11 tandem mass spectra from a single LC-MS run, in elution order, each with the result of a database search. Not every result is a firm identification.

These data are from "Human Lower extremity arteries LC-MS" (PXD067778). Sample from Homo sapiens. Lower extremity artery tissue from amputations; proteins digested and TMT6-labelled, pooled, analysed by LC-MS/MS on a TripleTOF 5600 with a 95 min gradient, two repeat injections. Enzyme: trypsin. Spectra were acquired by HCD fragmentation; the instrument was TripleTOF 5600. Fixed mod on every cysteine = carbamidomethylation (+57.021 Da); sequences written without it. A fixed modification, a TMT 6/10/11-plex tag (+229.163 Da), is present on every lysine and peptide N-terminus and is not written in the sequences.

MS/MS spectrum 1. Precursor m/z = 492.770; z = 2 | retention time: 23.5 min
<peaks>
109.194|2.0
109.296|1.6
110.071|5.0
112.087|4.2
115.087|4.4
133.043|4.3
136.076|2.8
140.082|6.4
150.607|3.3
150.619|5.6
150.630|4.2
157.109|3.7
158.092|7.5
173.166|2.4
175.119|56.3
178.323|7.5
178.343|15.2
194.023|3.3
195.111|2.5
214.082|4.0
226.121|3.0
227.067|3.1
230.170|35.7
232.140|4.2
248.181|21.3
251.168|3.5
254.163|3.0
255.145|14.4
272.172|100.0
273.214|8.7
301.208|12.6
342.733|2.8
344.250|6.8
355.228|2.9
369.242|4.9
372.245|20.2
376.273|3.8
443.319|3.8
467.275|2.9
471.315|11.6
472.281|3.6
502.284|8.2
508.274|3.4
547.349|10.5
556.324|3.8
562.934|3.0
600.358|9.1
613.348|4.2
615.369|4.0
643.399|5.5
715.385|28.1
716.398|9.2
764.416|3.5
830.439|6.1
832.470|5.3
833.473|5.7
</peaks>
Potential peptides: unidentified

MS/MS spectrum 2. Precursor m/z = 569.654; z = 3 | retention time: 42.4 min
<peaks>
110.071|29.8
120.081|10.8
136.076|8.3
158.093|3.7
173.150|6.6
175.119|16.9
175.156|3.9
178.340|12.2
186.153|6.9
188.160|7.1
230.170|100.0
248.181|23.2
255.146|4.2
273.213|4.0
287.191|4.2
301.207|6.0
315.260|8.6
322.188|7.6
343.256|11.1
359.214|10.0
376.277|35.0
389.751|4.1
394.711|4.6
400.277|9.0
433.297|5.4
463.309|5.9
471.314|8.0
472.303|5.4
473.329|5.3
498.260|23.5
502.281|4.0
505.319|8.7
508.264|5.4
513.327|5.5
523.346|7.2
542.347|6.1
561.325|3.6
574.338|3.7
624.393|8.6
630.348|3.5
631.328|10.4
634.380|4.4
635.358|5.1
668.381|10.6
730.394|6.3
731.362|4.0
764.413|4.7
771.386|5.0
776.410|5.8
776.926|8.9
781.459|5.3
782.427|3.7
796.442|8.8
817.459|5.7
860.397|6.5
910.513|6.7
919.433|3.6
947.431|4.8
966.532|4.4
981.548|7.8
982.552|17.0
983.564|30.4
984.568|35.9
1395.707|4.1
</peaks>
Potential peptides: none found

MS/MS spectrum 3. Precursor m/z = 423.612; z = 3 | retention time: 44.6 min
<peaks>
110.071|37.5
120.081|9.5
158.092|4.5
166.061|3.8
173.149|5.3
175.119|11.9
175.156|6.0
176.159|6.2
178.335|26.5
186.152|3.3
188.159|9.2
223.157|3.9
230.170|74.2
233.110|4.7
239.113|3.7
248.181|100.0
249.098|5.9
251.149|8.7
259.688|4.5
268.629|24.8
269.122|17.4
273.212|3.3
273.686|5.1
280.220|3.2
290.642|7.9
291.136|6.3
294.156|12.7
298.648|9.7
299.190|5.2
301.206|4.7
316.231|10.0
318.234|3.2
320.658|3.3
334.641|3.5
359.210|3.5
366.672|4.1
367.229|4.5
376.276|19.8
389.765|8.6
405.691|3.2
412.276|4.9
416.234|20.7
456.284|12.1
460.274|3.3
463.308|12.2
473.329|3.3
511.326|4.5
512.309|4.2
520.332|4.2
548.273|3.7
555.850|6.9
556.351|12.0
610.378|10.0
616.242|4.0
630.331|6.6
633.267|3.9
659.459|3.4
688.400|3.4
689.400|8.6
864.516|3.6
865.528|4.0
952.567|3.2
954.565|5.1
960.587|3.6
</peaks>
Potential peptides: none found

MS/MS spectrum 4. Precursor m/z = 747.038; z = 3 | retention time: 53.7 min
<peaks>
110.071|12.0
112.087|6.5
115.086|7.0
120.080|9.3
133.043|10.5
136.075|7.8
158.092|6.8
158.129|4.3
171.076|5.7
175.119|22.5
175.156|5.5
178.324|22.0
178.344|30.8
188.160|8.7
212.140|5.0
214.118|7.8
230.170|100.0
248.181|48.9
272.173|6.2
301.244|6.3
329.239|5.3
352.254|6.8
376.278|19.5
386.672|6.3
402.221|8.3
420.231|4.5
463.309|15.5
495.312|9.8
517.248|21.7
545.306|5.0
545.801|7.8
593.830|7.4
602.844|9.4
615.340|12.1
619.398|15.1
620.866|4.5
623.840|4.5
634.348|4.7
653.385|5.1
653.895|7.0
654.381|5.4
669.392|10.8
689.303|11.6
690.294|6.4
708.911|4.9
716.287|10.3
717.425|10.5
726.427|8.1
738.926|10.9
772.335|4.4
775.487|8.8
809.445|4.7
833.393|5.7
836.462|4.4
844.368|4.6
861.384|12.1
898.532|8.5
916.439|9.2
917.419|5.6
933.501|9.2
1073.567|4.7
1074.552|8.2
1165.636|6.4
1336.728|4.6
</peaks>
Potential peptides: no reliable match

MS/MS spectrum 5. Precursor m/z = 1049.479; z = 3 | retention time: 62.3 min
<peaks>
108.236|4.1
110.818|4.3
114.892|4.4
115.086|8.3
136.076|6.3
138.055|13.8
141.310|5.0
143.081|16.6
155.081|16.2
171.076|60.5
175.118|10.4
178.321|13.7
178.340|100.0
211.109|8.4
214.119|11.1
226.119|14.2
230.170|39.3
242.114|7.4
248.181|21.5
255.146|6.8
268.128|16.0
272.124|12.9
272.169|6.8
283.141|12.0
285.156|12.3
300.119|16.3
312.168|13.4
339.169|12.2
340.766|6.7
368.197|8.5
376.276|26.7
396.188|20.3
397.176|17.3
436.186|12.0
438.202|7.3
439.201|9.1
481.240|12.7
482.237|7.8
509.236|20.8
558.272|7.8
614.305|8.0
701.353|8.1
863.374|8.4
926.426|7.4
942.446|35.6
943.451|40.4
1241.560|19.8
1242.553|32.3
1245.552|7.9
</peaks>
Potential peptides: no confident match

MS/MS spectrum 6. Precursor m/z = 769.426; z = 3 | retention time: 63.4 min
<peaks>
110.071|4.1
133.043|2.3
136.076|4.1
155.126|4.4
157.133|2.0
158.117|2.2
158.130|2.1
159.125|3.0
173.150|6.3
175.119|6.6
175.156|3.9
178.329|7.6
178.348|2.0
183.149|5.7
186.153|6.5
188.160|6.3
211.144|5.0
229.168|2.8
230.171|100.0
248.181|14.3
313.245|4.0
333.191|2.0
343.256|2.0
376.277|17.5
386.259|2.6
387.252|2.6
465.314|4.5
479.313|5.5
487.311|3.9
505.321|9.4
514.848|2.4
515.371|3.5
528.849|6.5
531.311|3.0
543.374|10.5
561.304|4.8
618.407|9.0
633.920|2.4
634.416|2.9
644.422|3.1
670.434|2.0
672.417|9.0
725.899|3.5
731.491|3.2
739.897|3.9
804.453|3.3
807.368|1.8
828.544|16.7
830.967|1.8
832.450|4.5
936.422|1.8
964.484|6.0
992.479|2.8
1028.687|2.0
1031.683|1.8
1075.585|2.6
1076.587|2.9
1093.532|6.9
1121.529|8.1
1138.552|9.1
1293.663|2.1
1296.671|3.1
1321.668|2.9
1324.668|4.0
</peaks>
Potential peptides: unidentified

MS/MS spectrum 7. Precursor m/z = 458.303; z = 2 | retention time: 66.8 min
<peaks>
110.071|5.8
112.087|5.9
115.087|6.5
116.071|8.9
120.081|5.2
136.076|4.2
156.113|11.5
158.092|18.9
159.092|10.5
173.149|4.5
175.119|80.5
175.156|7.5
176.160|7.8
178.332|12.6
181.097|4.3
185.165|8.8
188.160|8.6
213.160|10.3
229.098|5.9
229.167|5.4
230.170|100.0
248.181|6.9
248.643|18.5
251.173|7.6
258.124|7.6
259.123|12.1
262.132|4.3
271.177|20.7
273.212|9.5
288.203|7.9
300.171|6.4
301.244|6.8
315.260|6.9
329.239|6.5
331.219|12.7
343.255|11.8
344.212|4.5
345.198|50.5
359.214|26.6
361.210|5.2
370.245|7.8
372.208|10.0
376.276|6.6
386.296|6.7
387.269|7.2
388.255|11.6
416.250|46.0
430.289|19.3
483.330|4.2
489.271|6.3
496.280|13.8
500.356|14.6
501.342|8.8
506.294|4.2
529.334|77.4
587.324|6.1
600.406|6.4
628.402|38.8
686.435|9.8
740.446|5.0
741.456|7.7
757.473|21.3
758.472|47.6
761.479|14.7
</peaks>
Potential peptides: no reliable match

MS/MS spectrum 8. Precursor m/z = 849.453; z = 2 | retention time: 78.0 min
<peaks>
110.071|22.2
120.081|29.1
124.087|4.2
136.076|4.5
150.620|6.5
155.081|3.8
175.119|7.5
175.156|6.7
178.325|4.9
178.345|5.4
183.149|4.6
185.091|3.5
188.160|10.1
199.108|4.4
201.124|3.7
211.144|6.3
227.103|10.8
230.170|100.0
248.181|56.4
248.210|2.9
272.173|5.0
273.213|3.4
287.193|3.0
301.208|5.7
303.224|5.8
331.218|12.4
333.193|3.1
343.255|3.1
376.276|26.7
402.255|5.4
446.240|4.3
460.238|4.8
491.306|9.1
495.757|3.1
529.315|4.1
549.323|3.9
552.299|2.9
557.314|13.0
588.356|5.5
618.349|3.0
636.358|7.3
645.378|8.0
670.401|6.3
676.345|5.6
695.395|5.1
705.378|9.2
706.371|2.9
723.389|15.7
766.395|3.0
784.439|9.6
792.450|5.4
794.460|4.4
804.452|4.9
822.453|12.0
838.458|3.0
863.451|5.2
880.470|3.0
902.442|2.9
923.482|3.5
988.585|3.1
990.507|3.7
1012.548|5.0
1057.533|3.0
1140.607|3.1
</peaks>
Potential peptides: no peptide assigned

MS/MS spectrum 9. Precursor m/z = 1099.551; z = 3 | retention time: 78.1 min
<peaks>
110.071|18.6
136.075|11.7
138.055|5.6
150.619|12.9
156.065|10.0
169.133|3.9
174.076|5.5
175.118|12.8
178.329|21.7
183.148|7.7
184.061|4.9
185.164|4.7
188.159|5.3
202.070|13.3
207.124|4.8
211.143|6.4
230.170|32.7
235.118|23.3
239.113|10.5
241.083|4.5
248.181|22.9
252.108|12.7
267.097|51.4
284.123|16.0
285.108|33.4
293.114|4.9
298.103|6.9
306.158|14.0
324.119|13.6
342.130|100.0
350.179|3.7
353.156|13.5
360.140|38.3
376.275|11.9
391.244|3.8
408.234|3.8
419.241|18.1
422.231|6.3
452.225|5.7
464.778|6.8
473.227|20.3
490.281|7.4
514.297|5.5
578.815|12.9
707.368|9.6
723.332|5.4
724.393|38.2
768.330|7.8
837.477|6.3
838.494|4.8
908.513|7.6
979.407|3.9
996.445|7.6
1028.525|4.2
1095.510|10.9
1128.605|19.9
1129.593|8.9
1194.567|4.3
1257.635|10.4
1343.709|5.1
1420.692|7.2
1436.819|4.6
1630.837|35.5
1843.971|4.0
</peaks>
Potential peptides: no confident match

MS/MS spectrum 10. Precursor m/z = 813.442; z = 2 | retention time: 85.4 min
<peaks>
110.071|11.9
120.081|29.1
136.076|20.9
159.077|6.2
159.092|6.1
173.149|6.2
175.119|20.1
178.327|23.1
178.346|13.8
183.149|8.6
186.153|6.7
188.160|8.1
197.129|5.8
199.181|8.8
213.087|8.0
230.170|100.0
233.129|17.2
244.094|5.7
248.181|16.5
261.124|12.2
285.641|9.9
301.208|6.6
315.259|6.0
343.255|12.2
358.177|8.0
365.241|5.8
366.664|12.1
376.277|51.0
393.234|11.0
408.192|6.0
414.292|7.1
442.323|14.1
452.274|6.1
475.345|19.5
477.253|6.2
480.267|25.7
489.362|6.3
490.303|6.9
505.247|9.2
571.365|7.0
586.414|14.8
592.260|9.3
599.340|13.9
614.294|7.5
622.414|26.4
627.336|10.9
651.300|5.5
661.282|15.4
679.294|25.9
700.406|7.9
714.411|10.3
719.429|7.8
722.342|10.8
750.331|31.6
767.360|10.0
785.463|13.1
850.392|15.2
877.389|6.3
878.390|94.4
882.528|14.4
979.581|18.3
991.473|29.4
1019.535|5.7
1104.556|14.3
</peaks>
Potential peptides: no peptide assigned
Several fragments fit a peptide of similar m/z: DSCSAQILILEPPYFVK/3 at m/z 813.45, with 376.277 [y1] | 475.345 [y2] | 592.260 [b3] | 622.414 [y3] | 679.294 [b4] | 750.331 [b5] | 878.390 [b6] | 882.528 [y5] | 979.581 [y6] | 991.473 [b7] | 1104.556 [b8]

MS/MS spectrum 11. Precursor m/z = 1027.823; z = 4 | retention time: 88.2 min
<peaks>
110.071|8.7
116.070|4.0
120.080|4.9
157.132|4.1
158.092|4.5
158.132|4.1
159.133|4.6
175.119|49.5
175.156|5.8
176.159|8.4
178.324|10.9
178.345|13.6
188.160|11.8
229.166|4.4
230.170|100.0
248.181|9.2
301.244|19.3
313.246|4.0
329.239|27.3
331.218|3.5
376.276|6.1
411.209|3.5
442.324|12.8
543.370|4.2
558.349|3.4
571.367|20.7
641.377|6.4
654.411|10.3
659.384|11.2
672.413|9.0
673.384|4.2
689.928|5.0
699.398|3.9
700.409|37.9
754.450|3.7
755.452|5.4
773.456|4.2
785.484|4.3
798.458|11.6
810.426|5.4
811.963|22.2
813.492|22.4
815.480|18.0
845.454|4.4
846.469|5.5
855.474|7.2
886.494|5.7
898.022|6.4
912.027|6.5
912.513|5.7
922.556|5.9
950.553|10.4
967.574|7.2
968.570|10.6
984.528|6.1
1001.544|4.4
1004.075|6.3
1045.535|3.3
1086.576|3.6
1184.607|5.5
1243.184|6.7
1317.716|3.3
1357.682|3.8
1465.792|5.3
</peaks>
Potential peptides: none found